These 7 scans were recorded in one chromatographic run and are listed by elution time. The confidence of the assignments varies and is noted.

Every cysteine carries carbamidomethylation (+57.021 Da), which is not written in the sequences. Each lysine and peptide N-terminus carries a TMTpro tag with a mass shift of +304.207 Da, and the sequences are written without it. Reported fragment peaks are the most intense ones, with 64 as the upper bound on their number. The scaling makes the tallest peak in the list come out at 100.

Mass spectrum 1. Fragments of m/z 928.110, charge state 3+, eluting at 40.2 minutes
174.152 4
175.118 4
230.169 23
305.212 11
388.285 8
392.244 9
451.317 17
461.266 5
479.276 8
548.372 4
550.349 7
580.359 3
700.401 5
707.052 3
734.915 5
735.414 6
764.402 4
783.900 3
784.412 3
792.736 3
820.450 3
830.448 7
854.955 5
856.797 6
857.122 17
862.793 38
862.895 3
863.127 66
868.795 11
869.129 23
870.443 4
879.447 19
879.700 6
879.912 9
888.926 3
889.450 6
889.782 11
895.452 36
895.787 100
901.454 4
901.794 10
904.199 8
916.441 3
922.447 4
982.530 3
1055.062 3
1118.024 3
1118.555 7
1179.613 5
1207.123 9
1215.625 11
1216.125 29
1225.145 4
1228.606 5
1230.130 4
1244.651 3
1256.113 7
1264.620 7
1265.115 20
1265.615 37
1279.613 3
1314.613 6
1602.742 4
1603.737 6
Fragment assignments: 451.317 -> y1 +K, 580.359 -> y2 +E, 550.349 -> y4++ +SK, 700.401 -> y7++ +GNE, 783.900 -> y8++ +S[Phospho], 392.244 -> b1 +S, 479.276 -> b2 +S, 764.402 -> b5 +PST, 734.915 -> y8-H3PO4++, 461.266 -> b2-H2O, 1118.555 -> b9-H3PO4, 895.452 -> precursor-H3PO4+++, 305.212 -> intact tag, 735.414 -> y8-H3PO4++ iso1, 895.787 -> precursor-H3PO4+++ iso1
Hits:
1. SSPSTGS[Phospho]LDS[Phospho]GNESKEK | about even, 60%
2. SSPS[Phospho]TGSLDS[Phospho]GNESKEK | less likely, 20%
3. SSPST[Phospho]GSLDS[Phospho]GNESKEK | less likely, 10%
Protein: Arf-GAP with coiled-coil, ANK repeat and PH domain-containing protein 2 (ACAP2, Q15057); Position in protein: 378-394; Taxon: Homo sapiens

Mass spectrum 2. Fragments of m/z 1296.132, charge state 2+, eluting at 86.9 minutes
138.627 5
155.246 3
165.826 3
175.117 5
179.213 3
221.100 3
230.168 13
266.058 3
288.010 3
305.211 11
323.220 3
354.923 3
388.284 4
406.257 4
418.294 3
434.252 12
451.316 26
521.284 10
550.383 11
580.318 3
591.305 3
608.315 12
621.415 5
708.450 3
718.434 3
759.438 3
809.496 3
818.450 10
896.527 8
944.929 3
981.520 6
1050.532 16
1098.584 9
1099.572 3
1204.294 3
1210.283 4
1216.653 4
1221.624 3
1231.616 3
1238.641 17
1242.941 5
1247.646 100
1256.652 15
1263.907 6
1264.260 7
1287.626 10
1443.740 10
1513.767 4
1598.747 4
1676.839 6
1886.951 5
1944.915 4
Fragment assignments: 451.316 -> y1 +K, 550.383 -> y2 +V, 621.415 -> y3 +A, 708.450 -> y4 +S, 809.496 -> y5 +T, 896.527 -> y6 +S, 1098.584 -> y8 +SD, 1443.740 -> y11 +PTF, 434.252 -> b1 +E, 521.284 -> b2 +S, 608.315 -> b3 +S, 818.450 -> b5 +PL, 981.520 -> b6 +Y, 1050.532 -> b7-H3PO4, 406.257 -> a1, 580.318 -> a3, 1287.626 -> precursor-NH3++, 305.211 -> intact tag
Hits:
1. ESSPLYS[Phospho]PTFSDSTSAVK | almost certain, 99%
Modifications: phosphorylation on S7; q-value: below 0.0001; Protein: Microtubule-associated protein 1B (MAP1B, P46821); Position in protein: 1791-1808; Taxon: Homo sapiens

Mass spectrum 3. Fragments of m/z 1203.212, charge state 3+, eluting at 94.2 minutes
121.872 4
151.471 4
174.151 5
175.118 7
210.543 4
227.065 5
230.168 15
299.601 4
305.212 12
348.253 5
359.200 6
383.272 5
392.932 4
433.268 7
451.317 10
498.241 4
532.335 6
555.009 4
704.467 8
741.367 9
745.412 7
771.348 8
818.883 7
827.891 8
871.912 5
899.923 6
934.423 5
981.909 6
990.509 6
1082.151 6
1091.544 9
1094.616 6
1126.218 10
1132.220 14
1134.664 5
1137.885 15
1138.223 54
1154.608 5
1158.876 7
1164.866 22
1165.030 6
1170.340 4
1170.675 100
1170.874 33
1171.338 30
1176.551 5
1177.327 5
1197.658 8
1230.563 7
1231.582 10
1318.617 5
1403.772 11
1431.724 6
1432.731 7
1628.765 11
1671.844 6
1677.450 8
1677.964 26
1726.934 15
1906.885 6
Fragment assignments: 175.118 -> y1 +R, 359.200 -> y3 +SP, 745.412 -> y7, 990.509 -> y10 +GST, 741.367 -> b4, 1230.563 -> b9, 771.348 -> b12++ +SHS, 827.891 -> b13++ +L, 899.923 -> b15++ +SG, 1431.724 -> y15-H3PO4, 818.883 -> b13-H2O++, 934.423 -> b16-H3PO4++, 305.212 -> intact tag, 1432.731 -> y15-H3PO4 iso1
Hits:
1. SSFDSTTAESHSLSGS[Phospho]LTGS[Phospho]LTGSTLSSVSPR | more likely than not, 65%
2. SSFDSTTAESHSLSGS[Phospho]LT[Phospho]GSLTGSTLSSVSPR | less likely, 15%
3. SSFDSTTAESHSLSGS[Phospho]LTGSLT[Phospho]GSTLSSVSPR | less likely, 5%
4. none of these | less likely, 15%
Protein: 5'-AMP-activated protein kinase catalytic subunit alpha-2 (PRKAA2, P54646); Position in protein: 500-531; Taxon: Homo sapiens

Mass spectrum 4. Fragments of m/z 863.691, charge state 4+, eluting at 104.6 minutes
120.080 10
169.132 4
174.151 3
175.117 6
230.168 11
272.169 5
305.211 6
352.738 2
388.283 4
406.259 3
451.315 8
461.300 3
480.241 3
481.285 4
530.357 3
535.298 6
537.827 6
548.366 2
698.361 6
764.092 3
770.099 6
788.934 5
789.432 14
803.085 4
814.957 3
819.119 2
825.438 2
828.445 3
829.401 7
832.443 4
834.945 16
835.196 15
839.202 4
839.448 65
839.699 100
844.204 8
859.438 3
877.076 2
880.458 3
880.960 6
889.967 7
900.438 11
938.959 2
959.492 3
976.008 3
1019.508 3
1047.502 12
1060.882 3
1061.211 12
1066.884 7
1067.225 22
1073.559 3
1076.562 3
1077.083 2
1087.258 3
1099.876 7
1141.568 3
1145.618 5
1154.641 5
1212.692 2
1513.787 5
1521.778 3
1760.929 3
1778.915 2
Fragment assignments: 175.117 -> y1 +R, 272.169 -> y2 +P, 352.738 -> y3++ +K, 481.285 -> y6++ +GAE, 537.827 -> y7++ +I, 406.259 -> b1 +T, 535.298 -> b2 +E, 698.361 -> b3 +Y, 829.401 -> b4 +M, 900.438 -> b5 +A, 1047.502 -> b6 +F, 788.934 -> b8++ +PK, 828.445 -> b9-H2O++, 1019.508 -> a6, 839.202 -> precursor-H3PO4++++, 859.438 -> precursor-NH3++++, 120.080 -> Imm-F, 305.211 -> intact tag
Hits:
1. TEYMAFPKPFES[Phospho]SSSIGAEKPR | less likely, 30%
2. TEYMAFPKPFESSSS[Phospho]IGAEKPR | less likely, 25%
3. TEYMAFPKPFESS[Phospho]SSIGAEKPR | less likely, 20%
4. TEYMAFPKPFESSS[Phospho]SIGAEKPR | less likely, 20%
Protein: Pericentriolar material 1 protein (PCM1, Q15154); Position in protein: 1174-1195; Taxon: Homo sapiens

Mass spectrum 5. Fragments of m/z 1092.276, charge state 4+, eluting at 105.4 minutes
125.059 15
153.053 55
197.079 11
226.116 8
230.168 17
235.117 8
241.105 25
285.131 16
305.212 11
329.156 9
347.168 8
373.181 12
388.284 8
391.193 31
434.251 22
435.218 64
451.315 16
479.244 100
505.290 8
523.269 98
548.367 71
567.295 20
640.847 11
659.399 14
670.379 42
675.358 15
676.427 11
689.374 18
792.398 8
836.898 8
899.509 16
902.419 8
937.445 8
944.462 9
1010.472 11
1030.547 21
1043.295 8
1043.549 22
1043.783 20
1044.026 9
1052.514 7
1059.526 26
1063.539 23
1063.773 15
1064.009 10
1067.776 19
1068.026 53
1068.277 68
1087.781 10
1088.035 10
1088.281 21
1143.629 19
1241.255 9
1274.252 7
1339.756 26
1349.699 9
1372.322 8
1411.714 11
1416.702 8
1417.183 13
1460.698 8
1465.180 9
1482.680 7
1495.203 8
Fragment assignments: 451.315 -> y1 +K, 548.367 -> y2 +P, 676.427 -> y3 +Q, 1339.756 -> y9, 670.379 -> y9++, 434.251 -> b1 +E, 505.290 -> b2 +A, 689.374 -> b4 +PS, 899.509 -> b6 +PL, 1030.547 -> b7 +M, 1143.629 -> b8 +I, 640.847 -> b9++ +H, 836.898 -> b12++ +S[Phospho]PQ, 902.419 -> b13++ +M, 659.399 -> y3-NH3, 1349.699 -> b10-H3PO4, 675.358 -> b10-H3PO4++, 1465.180 -> b23-H3PO4++, 1067.776 -> precursor-H3PO4++++, 305.212 -> intact tag, 1068.026 -> precursor-H3PO4++++ iso1, 1068.277 -> precursor-H3PO4++++ iso2
Hits:
1. EAPSPLMIHS[Phospho]PQMSQFQSLTHQS[Phospho]PPQQNVQPK | less likely, 35%
2. EAPSPLMIHS[Phospho]PQMSQFQS[Phospho]LTHQSPPQQNVQPK | less likely, 25%
3. EAPSPLMIHS[Phospho]PQMS[Phospho]QFQSLTHQSPPQQNVQPK | less likely, 15%
4. EAPSPLMIHS[Phospho]PQMSQFQSLT[Phospho]HQSPPQQNVQPK | less likely, 10%
Protein: Bromodomain-containing protein 4 (BRD4, O60885); Position in protein: 1061-1092; Taxon: Homo sapiens

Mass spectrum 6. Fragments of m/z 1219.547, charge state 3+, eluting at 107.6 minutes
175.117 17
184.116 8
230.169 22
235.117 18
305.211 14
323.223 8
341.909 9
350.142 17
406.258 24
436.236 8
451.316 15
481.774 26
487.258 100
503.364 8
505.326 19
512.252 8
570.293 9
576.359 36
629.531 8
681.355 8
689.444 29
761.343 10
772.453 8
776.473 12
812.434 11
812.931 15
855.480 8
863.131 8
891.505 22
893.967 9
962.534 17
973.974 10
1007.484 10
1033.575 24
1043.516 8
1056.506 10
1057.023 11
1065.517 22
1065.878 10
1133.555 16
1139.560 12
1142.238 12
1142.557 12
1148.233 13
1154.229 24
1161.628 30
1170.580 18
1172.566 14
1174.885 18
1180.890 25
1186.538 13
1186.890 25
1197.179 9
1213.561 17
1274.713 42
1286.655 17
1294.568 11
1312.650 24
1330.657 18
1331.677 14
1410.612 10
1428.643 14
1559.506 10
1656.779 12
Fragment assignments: 175.117 -> y1 +R, 487.258 -> y5, 1428.643 -> y14, 406.258 -> b1 +T, 505.326 -> b2 +V, 576.359 -> b3 +A, 689.444 -> b4 +I, 776.473 -> b5 +S, 891.505 -> b6 +D, 962.534 -> b7 +A, 1033.575 -> b8 +A, 1161.628 -> b9 +Q, 1274.713 -> b10 +L, 812.434 -> b13++ +PHD, 893.967 -> b14++ +Y, 973.974 -> b15++ +C, 570.293 -> y6-H3PO4, 1330.657 -> y14-H3PO4, 1410.612 -> y14-H2O, 1186.890 -> precursor-H3PO4+++, 1213.561 -> precursor-H2O+++, 235.117 -> int. PH, 350.142 -> int. PHD, 305.211 -> intact tag, 812.931 -> b13++ iso1
Hits:
1. TVAISDAAQLPHDYCTT[Phospho]PGGTLFSTT[Phospho]PGGTR | more likely than not, 75%
2. TVAISDAAQLPHDYCT[Phospho]TPGGTLFSTT[Phospho]PGGTR | less likely, 5%
3. TVAISDAAQLPHDYCTT[Phospho]PGGTLFS[Phospho]TTPGGTR | less likely, 5%
4. none of these | less likely, 15%
Protein: Eukaryotic translation initiation factor 4E-binding protein 2 (EIF4EBP2, Q13542); Position in protein: 21-51; Taxon: Homo sapiens

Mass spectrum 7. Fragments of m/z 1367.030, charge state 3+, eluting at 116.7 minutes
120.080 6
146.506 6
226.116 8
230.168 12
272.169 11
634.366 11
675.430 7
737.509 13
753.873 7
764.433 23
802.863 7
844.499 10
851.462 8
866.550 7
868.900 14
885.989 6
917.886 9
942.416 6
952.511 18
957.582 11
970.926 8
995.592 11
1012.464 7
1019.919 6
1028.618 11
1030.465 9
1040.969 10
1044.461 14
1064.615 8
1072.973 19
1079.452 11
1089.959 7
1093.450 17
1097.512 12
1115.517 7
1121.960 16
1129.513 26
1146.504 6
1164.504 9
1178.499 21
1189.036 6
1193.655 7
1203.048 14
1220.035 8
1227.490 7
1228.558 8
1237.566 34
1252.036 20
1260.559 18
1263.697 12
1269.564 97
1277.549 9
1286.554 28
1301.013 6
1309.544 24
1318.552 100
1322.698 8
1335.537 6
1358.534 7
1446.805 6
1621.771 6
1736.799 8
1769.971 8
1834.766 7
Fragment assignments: 272.169 -> y2 +PR, 764.433 -> y7, 851.462 -> y8 +S, 952.511 -> y9 +T, 1263.697 -> y12 +PTI, 634.366 -> b3 +EVT, 844.499 -> b5 +PI, 957.582 -> b6 +L, 1028.618 -> b7 +A, 1769.971 -> y17-H3PO4
Hits:
1. EVTPILAQTQSSGPQTSTTPQVLS[Phospho]PTITSPPNALPR | more likely than not, 75%
2. none of these | less likely, 25%

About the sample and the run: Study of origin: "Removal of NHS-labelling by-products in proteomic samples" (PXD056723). The study's record names Homo sapiens and Bos taurus. The study develops a post-labelling treatment to reverse over-labelling of serine, threonine and tyrosine residues by NHS-ester isobaric (TMT) reagents, aiming to improve identification and quantitation. A BSA/casein digest was treated with methanol, ammonium hydroxide, hydroxylamine or methylamine, and TMTpro-labelled Expi293 human cell peptides were quenched with Tris, hydroxylamine or methylamine, then pooled and phospho-enriched to test compatibility with phosphopeptides. Digestion was done with trypsin. Instrument: Orbitrap Ascend (fragmentation by HCD).